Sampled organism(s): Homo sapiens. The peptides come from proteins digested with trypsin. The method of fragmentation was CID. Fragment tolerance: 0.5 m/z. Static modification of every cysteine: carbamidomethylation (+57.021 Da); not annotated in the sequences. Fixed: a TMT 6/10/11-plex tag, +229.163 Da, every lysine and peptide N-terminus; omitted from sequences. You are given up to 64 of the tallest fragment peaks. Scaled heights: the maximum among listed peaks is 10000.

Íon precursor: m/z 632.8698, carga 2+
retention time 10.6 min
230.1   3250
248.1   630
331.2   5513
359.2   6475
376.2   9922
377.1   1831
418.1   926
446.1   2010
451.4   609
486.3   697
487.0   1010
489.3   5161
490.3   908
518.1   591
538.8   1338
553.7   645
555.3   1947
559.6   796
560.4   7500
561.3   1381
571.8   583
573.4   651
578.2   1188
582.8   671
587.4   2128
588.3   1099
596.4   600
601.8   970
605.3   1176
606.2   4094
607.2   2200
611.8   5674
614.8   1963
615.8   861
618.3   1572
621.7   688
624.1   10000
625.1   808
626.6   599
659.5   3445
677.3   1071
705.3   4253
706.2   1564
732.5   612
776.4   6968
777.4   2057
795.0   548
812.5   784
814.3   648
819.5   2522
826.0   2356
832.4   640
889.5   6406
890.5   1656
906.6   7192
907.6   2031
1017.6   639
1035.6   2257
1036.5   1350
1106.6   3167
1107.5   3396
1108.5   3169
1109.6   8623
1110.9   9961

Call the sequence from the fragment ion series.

The precursor is at m/z 632.8698, its charge is 2+, and its neutral mass is 1263.725 Da.

Start at 19.018 (water plus a proton) and follow the y series from the C-terminus:
y1 376.2: +357.2 = K(+229.16)
y2 489.3: +113.1 = L/I
y3 560.4: +71.1 = A
y4 659.5: +99.1 = V
y5 819.5: +160.0 = C(+57.02)
y6 906.6: +87.1 = S
From: last y ion; to: whole peptide (MH+); difference: 358.1 = E with the terminal +229.16

From the N-terminus, the b series, with one proton (1.007) as its origin:
b1 359.2: +358.2 = E with the terminal +229.16
b2 446.1: +86.9 = S
b3 606.2: +160.1 = C(+57.02)
b4 705.3: +99.1 = V
b5 776.4: +71.1 = A
b6 889.5: +113.1 = L/I
Last b ion to whole peptide (MH+, less water): 357.2 = K(+229.16)

The spectrum matches ESCVAIK, whose calculated mass is 1263.726 Da. Note that the steps do not separate L from I.

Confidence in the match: 99%
Assigned peaks: a1 = 331.2, b1 = 359.2, y1 = 376.2, y1 iso1 = 377.1, a2 = 418.1, b2 = 446.1, y2 = 489.3, y2 iso1 = 490.3, y3 = 560.4, y3 iso1 = 561.3, a3 = 578.2, b3 = 606.2, precursor-H2O²⁺ = 624.1, y4 = 659.5, a4 = 677.3, b4 = 705.3, b4 iso1 = 706.2, b5 = 776.4, b5 iso1 = 777.4, y5 = 819.5, b6 = 889.5, b6 iso1 = 890.5, y6 = 906.6, y6 iso1 = 907.6